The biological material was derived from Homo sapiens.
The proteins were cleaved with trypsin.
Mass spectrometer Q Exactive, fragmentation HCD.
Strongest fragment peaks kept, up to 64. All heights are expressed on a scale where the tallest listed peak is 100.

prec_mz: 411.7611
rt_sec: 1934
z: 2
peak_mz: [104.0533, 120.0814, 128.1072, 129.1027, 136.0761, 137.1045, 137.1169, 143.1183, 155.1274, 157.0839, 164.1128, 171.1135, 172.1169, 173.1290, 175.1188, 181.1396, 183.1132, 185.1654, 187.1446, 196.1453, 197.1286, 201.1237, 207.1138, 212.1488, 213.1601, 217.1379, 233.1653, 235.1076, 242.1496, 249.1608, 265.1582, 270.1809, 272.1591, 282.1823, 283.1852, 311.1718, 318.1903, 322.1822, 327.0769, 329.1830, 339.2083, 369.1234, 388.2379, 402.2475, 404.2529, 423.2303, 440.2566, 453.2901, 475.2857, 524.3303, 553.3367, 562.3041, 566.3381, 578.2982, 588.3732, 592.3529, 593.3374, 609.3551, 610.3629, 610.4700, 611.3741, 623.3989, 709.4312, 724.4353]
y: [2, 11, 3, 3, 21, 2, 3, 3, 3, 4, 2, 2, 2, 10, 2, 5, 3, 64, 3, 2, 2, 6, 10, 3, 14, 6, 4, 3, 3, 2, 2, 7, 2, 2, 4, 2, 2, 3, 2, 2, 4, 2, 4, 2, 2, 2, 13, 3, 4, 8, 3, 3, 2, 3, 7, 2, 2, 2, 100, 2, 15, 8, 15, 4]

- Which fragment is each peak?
  - internal-GL-CO, 143.1183
- y1-NH3, 164.1128
- internal-GL, 171.1135
- y1, 181.1396
- a2, 185.1654
- b2, 213.1601
- y2-NH3, 265.1582
- b3, 270.1809
- internal-GLT, 272.1591
- y3-NH3, 322.1822
- internal-GLTG, 329.1830
- y3, 339.2083
- y4-NH3, 423.2303
- y4, 440.2566
- y5, 553.3367
- y6-H2O, 592.3529
- y6-NH3, 593.3374
- y6, 610.3629
- y7, 709.4312

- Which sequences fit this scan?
  LVGLTGTR[Label:13C(6)] (prob. 99%)

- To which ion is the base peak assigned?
  The annotation at m/z 610.3629 is y6, which stands for the last 6 residues (GLTGTR), charge 1+.

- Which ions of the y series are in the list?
  y1, y3, y4, y5, y6 and y7.

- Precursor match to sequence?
  The calculated m/z is 411.7606, so the error is +1.2 ppm.